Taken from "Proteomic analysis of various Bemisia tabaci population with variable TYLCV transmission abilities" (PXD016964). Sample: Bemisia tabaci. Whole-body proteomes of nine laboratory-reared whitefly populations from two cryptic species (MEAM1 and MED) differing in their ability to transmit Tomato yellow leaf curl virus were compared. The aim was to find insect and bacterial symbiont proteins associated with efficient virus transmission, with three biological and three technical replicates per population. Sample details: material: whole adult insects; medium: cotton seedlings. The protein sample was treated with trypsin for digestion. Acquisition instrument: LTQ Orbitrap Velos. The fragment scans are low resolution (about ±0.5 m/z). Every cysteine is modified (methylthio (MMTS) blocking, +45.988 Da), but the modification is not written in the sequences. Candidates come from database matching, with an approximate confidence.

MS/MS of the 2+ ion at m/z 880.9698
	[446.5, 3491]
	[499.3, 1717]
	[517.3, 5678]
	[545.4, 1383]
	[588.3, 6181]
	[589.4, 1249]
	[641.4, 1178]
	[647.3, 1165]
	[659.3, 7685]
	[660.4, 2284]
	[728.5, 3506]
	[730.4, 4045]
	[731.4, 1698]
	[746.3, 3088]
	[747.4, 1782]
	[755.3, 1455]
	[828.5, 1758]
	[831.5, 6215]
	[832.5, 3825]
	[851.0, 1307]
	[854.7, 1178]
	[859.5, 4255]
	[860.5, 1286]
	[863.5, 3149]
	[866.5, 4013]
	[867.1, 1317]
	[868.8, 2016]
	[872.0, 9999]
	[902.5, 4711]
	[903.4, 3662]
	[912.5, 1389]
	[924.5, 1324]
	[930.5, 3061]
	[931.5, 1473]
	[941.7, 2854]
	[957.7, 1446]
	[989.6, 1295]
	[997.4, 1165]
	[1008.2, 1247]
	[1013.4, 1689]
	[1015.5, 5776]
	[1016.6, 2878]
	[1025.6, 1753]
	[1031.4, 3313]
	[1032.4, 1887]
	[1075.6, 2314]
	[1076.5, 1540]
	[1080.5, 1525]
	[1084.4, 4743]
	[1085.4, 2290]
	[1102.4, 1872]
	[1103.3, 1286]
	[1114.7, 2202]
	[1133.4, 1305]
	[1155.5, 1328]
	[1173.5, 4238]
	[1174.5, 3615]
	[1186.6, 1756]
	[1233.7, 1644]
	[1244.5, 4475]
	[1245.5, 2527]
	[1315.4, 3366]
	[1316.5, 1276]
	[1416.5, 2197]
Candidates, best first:
- SMEDIAVIATAAAATVAR, 90%
Bond coverage: 9 of 17
From protein: Uncharacterized protein (BEMITA_LOCUS11877, A0A9P0AK02)
Residues: 73-90
Measured neutral mass: 1759.925 Da
Order taken from the database: S1-A6, A14-T15, V16-R18
Peak annotations:
499.3: y(5)-H2O or y(11)-H2O²⁺
517.3: y(5)
588.3: y(6)
589.4: y(6) iso1
647.3: b(6)
659.3: y(7)
660.4: y(7) iso1
730.4: y(8)
731.4: y(8) iso1
746.3: b(7)
747.4: b(7) iso1
831.5: y(9)
832.5: y(9) iso1
859.5: b(8)
860.5: b(8) iso1
872.0: parent-H2O²⁺
902.5: y(10)
912.5: b(9)-H2O
930.5: b(9)
931.5: b(9) iso1
1013.4: b(10)-H2O
1015.5: y(11)
1016.6: y(11) iso1
1031.4: b(10)
1032.4: b(10) iso1
1102.4: b(11)
1103.3: b(11) iso1
1114.7: y(12)
1155.5: b(12)-H2O
1173.5: b(12)
1174.5: b(12) iso1
1244.5: b(13)
1245.5: b(13) iso1
1416.5: b(15)